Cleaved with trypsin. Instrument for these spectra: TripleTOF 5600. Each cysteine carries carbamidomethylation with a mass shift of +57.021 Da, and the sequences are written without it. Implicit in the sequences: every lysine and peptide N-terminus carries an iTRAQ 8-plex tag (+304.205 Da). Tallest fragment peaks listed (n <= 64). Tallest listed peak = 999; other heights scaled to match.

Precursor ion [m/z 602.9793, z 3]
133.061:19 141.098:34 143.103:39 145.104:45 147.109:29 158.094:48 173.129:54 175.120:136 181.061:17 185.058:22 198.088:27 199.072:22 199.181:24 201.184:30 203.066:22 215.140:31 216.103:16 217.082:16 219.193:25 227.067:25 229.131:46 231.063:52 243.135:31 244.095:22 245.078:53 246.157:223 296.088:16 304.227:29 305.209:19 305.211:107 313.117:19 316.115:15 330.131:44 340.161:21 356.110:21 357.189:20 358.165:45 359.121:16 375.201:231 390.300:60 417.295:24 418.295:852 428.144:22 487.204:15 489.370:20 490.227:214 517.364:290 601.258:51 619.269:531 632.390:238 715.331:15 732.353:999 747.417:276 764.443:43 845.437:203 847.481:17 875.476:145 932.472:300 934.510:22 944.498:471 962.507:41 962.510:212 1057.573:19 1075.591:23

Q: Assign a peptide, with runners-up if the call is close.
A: IVDDQSILEDEAR
Confidence: 99%

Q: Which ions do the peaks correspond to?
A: y1-NH3 = 158.09; y1 = 175.12; internal-DD-CO = 203.07; internal-LE-CO = 215.14; internal-ED-CO = 217.08; internal-ED-H2O = 227.07; y2-NH3 = 229.13; internal-DD = 231.06; internal-LE = 243.14; internal-DQ = 244.10; internal-ED = 245.08; y2 = 246.16; whole tag = 305.21; internal-DEA = 316.12; internal-VDD = 330.13; y3-H2O = 357.19; y3-NH3 = 358.17; internal-DDQ = 359.12; y3 = 375.20; a1 = 390.30; b1 = 418.30; internal-LEDE = 487.20; a2 = 489.37; y4 = 490.23; b2 = 517.36; y5-H2O = 601.26; y5 = 619.27; b3 = 632.39; y6-NH3 = 715.33; y6 = 732.35; b4 = 747.42; y7 = 845.44; a5 = 847.48; b5 = 875.48; y8 = 932.47; a6 = 934.51; b6-H2O = 944.50; b6 = 962.51; b7-H2O = 1057.57; b7 = 1075.59